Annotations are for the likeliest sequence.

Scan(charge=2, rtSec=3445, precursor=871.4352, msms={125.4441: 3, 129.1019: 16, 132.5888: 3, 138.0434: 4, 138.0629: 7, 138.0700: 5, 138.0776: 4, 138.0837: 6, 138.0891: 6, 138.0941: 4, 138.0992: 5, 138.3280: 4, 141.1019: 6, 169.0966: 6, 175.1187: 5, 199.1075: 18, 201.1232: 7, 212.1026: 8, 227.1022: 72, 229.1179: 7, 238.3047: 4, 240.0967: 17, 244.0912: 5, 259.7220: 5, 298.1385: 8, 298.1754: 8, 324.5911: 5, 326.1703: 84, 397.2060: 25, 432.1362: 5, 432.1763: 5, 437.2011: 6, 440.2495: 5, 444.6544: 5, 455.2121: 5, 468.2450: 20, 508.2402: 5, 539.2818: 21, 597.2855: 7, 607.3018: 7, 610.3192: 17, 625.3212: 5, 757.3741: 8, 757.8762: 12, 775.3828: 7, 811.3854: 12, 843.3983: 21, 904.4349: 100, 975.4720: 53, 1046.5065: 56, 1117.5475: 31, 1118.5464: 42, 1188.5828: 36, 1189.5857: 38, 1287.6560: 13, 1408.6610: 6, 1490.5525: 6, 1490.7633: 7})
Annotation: 175.1187 is y(1) +R, 607.3018 is y(5), 904.4349 is y(8) +PAE, 975.4720 is y(9) +A, 1046.5065 is y(10) +A, 1117.5475 is y(11) +A, 1188.5828 is y(12) +A, 1287.6560 is y(13) +V, 757.3741 is y(15)^2 +PE, 229.1179 is b(2) +VE, 326.1703 is b(3) +P, 455.2121 is b(4) +E, 625.3212 is b(6) +VA, 437.2011 is b(4)-18, 201.1232 is a(2), 298.1754 is a(3), 141.1019 is internal AP-28, 169.0966 is internal AP, 199.1075 is internal EP-28, 227.1022 is internal EP, 298.1385 is internal PAE, 397.2060 is internal PEVA, 468.2450 is internal PEVAA, 539.2818 is internal PEVAAA, 757.8762 is y(15)^2 M+1, 1118.5464 is y(11) M+1, 1189.5857 is y(12) M+1
Candidate: VEPEVAAAAPAEETTTR (0.99)
Formula: C73H120N20O29
Calculated mass: 1740.8530 Da
Bond coverage: 10 of 16
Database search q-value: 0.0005
Protein match: Salt stress root protein RS1 (LOC123060814, A0A3B6EFP8)
Position in protein: 137-153
Organism: Triticum aestivum
Precursor neutral mass: 1740.856 Da
Order not fixed by the main ion series: V1-E2, P10-E12, E13-T16

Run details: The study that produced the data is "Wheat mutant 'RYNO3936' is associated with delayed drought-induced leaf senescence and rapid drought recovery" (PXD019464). The sample was prepared from Triticum aestivum. Wheat mutant RYNO3936 and its wild-type parent Tugela DN were subjected to water deficit stress and re-watering. Leaf proteomes were compared over time (day 0, 7, 14, 21) by iTRAQ LC-MS. Recorded for this sample: material: leaf. Proteins were digested with trypsin. MS/MS acquired on Orbitrap Fusion.